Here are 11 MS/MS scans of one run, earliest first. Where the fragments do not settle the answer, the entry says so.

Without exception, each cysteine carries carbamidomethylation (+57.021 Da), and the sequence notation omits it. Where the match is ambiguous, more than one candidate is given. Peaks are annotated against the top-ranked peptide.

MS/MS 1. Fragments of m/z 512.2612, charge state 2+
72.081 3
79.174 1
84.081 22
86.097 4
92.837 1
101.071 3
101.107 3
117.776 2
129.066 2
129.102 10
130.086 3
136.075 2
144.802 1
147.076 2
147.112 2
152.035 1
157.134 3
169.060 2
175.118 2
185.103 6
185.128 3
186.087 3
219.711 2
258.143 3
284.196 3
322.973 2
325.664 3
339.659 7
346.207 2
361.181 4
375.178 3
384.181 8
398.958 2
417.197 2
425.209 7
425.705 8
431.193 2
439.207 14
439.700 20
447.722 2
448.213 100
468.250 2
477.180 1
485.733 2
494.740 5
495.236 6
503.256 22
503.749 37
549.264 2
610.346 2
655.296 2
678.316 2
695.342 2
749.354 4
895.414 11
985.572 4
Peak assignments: -
Plausible peptides: none found
Measured neutral mass: 1022.508 Da

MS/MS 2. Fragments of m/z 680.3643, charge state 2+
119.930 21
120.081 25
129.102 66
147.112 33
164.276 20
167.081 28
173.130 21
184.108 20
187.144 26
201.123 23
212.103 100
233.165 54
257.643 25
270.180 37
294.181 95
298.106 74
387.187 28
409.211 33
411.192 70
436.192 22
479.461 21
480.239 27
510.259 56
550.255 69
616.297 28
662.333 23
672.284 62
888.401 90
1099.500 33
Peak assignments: -
Plausible peptides: none found
Measured neutral mass: 1358.714 Da

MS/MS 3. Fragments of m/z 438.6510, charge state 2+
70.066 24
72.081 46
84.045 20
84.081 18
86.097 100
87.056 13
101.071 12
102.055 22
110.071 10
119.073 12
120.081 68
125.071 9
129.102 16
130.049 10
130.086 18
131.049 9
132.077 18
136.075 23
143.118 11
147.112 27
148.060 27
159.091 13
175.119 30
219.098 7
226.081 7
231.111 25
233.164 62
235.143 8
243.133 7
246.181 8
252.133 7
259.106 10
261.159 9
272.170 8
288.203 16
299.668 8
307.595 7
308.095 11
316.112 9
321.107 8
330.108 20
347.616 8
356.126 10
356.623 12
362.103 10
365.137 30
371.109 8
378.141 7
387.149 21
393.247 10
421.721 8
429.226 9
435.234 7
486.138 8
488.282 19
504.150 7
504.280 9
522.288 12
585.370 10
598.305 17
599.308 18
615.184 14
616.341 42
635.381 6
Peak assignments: -
Plausible peptides: no reliable match
Measured neutral mass: 875.287 Da

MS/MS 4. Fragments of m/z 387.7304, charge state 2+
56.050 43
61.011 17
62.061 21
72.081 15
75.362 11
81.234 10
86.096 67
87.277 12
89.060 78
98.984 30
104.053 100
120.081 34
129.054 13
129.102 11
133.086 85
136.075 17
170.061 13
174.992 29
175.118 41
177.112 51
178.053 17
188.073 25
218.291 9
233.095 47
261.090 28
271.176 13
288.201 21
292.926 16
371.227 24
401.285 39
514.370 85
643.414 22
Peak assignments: -
Plausible peptides: no peptide assigned
Measured neutral mass: 773.446 Da

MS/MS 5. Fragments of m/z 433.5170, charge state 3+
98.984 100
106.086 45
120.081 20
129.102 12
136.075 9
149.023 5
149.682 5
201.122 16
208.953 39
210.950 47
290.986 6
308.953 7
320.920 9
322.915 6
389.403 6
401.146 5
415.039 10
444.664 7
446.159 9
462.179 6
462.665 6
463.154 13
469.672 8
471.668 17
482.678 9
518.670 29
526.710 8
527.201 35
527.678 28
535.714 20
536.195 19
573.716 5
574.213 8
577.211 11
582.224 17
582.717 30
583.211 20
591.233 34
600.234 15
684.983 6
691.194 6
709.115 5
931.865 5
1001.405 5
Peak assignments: -
Plausible peptides: none found
Measured neutral mass: 1297.529 Da

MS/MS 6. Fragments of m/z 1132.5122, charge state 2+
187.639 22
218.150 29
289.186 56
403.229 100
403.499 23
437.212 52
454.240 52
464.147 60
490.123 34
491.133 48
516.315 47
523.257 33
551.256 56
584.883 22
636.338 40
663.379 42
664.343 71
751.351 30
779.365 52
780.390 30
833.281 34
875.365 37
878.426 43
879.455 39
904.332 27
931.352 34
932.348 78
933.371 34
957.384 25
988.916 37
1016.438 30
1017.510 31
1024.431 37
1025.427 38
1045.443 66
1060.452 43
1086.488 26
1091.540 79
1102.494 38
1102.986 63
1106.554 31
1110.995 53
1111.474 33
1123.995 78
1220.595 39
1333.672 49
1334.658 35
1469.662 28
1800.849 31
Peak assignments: b8 = 878.426, b10 = 1106.554, precursor-NH3^2 = 1123.995
Plausible peptides:
1) MITKMMAALDGDGFDLMM[+15.9949]EK - 20%
2) MITKMMAALDGDGFDLM[+15.9949]MEK - 20%
Measured neutral mass: 2263.010 Da

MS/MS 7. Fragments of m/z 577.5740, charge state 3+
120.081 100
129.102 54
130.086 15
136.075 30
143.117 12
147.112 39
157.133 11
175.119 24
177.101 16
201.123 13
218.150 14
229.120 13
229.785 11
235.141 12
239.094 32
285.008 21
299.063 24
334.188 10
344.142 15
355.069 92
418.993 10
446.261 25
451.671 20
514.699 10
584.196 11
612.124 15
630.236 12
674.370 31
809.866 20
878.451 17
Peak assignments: -
Plausible peptides: not identified
Measured neutral mass: 1729.700 Da

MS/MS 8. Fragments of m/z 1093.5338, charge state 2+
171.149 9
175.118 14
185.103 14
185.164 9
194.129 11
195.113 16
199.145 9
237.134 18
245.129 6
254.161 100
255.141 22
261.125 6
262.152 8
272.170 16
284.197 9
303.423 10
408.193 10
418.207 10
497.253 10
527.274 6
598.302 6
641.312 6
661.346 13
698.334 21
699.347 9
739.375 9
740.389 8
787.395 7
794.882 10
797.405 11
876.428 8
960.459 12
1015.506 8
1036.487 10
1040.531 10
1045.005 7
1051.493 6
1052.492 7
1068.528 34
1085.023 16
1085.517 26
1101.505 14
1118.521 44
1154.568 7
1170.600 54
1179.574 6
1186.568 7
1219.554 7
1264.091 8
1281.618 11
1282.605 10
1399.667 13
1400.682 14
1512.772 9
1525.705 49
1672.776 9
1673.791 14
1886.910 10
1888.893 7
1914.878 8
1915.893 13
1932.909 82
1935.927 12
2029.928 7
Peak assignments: -
Plausible peptides: unidentified
Measured neutral mass: 2185.053 Da

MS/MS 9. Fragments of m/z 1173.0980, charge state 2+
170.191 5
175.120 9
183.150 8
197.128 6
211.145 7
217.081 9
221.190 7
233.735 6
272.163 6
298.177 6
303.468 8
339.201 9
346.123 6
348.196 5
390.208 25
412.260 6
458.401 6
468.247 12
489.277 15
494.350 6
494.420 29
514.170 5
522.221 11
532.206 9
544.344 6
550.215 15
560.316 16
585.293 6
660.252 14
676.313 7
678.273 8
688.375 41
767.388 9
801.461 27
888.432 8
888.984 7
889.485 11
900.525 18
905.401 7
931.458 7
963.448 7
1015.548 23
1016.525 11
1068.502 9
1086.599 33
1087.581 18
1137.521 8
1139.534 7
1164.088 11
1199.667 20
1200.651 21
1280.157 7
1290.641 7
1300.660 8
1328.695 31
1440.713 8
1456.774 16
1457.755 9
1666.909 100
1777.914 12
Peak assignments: -
Plausible peptides: unidentified
Measured neutral mass: 2344.181 Da

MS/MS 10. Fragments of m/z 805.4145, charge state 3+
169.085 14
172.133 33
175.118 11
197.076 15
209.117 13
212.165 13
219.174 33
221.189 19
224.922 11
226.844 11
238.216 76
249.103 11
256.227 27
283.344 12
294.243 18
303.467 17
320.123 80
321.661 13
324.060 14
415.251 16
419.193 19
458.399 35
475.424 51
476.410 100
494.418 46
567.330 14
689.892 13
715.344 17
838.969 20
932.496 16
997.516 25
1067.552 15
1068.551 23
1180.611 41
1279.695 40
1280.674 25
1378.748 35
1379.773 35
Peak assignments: -
Plausible peptides: none found
Measured neutral mass: 2413.222 Da

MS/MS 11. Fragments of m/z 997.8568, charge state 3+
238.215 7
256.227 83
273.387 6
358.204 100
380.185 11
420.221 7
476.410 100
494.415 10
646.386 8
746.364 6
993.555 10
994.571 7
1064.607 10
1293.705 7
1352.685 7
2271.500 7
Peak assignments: -
Plausible peptides: unassigned
Measured neutral mass: 2990.549 Da

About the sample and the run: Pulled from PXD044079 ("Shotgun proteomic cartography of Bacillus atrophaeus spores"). Species of origin: Bacillus atrophaeus ATCC 9372. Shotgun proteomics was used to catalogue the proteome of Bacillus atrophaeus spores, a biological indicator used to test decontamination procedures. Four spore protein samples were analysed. Recorded for this sample: strain: ATCC 9372; material: spores; extract: SDS-PAGE single band, trypsin digest. The digest was prepared with trypsin. Measurements were performed with Q Exactive HF as the instrument.